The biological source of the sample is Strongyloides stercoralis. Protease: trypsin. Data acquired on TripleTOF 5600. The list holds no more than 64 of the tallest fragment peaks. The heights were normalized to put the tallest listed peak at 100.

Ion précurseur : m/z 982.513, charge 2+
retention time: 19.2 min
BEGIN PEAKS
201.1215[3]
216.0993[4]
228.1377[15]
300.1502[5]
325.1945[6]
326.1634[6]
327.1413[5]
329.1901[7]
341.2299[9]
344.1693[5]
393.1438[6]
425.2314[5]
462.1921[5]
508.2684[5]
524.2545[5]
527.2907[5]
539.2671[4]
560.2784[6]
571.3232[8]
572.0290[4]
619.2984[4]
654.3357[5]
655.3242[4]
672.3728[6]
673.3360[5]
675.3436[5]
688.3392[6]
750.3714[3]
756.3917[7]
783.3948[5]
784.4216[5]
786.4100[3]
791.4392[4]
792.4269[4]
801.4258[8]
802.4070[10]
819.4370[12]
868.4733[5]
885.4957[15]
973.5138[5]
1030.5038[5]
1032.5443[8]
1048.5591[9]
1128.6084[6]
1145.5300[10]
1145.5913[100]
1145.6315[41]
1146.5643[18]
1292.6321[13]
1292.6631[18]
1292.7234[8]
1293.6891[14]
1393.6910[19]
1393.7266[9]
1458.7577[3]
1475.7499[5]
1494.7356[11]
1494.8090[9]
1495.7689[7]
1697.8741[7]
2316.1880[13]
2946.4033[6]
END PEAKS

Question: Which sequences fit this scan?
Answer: LNLETTFPYPLNLSADR
Estimated probability: 0.99

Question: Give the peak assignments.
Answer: 675.3436 = y6, 885.4957 = y8, 1048.5591 = y9, 1145.5913 = y10, 1292.6631 = y11, 1393.7266 = y12, 1494.7356 = y13, 228.1377 = b2, 571.3232 = b5, 672.3728 = b6, 819.4370 = b7, 868.4733 = y8-NH3, 654.3357 = b6-H2O, 655.3242 = b6-NH3, 801.4258 = b7-H2O, 802.4070 = b7-NH3, 791.4392 = a7, 973.5138 = prec-H2O++

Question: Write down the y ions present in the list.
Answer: y6, y8, y9, y10, y11, y12 and y13.